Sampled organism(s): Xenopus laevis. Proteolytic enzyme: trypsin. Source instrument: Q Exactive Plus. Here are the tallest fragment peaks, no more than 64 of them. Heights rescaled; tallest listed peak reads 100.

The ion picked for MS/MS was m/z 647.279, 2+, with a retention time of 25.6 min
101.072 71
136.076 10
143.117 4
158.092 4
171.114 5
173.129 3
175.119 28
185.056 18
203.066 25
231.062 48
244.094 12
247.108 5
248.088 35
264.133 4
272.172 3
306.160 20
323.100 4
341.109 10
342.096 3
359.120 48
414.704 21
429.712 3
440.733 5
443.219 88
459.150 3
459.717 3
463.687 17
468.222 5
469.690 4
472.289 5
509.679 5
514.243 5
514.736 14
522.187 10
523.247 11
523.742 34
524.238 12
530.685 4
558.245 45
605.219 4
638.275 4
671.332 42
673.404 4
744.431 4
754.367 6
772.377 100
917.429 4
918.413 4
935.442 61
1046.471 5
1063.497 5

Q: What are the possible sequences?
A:
  DDQYTLDHMR (confidence 99%)

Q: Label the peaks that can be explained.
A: 101.072 immonium Q | 136.076 immonium Y | 158.092 y1-NH3 | 175.119 y1 | 203.066 a2 | 231.062 b2 | 244.094 int(DQ) | 306.160 y2 | 341.109 b3-H2O | 342.096 b3-NH3 | 359.120 b3 | 443.219 y3 | 468.222 y7++ | 522.187 b4 | 523.247 y8-H2O++ | 523.742 y8-NH3++ | 558.245 y4 | 605.219 b5-H2O | 638.275 precursor-H2O++ | 671.332 y5 | 754.367 y6-H2O | 772.377 y6 | 917.429 y7-H2O | 918.413 y7-NH3 | 935.442 y7 | 1046.471 y8-NH3 | 1063.497 y8

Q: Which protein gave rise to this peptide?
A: NudC domain-containing protein 1 (nudcd1, Q7T0S2), residues 47 to 56; the same sequence is also encoded elsewhere (other genes: 1).

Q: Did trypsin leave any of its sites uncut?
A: Missed sites: 0.